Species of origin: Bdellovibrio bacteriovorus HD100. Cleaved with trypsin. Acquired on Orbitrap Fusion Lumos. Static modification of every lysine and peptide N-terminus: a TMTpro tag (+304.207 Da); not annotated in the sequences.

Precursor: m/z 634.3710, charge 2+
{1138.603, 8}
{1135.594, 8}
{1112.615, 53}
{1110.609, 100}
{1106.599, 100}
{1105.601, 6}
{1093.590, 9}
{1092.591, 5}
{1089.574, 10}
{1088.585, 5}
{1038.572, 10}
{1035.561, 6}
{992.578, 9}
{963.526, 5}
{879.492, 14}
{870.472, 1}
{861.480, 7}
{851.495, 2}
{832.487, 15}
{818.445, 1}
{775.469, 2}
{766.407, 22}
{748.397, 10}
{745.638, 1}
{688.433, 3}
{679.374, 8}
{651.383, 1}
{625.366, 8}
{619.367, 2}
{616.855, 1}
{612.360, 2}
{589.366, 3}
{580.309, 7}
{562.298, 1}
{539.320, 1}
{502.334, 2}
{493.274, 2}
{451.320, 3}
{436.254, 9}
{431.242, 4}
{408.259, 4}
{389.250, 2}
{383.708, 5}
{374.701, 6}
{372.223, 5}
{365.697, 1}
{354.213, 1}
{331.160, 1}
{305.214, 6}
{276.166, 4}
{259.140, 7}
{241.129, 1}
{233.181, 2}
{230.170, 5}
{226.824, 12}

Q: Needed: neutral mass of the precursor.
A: The value is 1266.727 Da, the product of (m/z − 1.00728) and 2.

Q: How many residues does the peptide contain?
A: Residue count: 9.

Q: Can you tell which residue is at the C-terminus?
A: Arginine, symbol R.

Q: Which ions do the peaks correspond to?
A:
y2 +TR	276.166
y3 +L	389.250
y4 +L	502.334
y5 +S	589.366
y6 +V	688.433
y7 +S	775.469
y8 +G	832.487
b1 +M	436.254
b2 +G	493.274
b3 +S	580.309
b4 +V	679.374
b5 +S	766.407
b6 +L	879.492
b7 +L	992.578
y2-NH3	259.140
y3-NH3	372.223
b3-H2O	562.298
b5-H2O	748.397
b6-H2O	861.480
a1	408.259
a4	651.383
a6	851.495
p-H2O^2+	625.366
int(GSVS)	331.160
tag ion	305.214

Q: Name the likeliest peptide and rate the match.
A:
1. MGSVSLLTR (99%)

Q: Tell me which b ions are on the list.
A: b1, b2, b3, b4, b5, b6 and b7.

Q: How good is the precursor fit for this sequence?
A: Computed m/z 634.3718, giving -1.3 ppm error.